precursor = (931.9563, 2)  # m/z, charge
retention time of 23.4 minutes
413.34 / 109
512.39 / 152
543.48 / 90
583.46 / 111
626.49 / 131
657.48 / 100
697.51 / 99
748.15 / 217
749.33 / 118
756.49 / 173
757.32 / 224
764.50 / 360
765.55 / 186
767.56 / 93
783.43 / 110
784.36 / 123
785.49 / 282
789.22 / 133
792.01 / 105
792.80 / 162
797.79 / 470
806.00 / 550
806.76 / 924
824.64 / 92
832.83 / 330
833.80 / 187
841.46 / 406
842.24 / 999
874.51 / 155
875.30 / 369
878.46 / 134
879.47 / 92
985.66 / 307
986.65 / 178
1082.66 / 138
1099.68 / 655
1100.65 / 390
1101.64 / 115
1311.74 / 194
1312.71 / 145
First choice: N(deam)GKELNKSINPDEAVAY (prob. 95%)
Mods: deamidation on N1; Intensity explained: 48%; Bonds covered: 10 of 16; Precursor neutral mass: 1861.898 Da
Assignments:
413.34 / 109 <b4-NH3+>
512.39 / 152 <unassigned>
543.48 / 90 <b5+>
583.46 / 111 <unassigned>
626.49 / 131 <unassigned>
657.48 / 100 <b6+>
697.51 / 99 <unassigned>
748.15 / 217 <unassigned>
749.33 / 118 <unassigned>
756.49 / 173 <b14++>
757.32 / 224 <unassigned>
764.50 / 360 <y7+>
765.55 / 186 <y7+ M+1>
767.56 / 93 <b7-H2O+>
783.43 / 110 <unassigned>
784.36 / 123 <unassigned>
785.49 / 282 <b7+>
789.22 / 133 <unassigned>
792.01 / 105 <unassigned>
792.80 / 162 <unassigned>
797.79 / 470 <unassigned>
806.00 / 550 <b15++>
806.76 / 924 <unassigned>
824.64 / 92 <unassigned>
832.83 / 330 <unassigned>
833.80 / 187 <unassigned>
841.46 / 406 <b16++>
842.24 / 999 <unassigned>
874.51 / 155 <y16++>
875.30 / 369 <unassigned>
878.46 / 134 <y8+>
879.47 / 92 <y8+ M+1>
985.66 / 307 <b9+>
986.65 / 178 <b9+ M+1>
1082.66 / 138 <b10-NH3+>
1099.68 / 655 <b10+>
1100.65 / 390 <b10+ M+1>
1101.64 / 115 <unassigned>
1311.74 / 194 <b12+>
1312.71 / 145 <b12+ M+1>

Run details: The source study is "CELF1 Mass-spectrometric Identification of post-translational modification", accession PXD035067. The sample under study is from Homo sapiens. The study asks how phosphorylation controls the stability of the RNA-binding protein CELF1 during epithelial-to-mesenchymal transition of breast epithelial cells. GFP-tagged CELF1 was expressed in MCF-10A cells treated with TGF-beta and the proteasome inhibitor MG-132, pulled down with GFP-trap, gel-purified and digested separately with trypsin or chymotrypsin to map post-translational modification sites. Experimental condition: strain: MCF-10A; material: cells, GFP-CELF1 immunoprecipitate gel band; genotype: overexpression of GFP-tagged wild-type CELF1; extract: chymotrypsin digest. Digestion enzyme: chymotrypsin. Which instrument and fragmentation? Orbitrap Fusion Lumos and CID. MS2 resolution: low (0.5 m/z tolerance).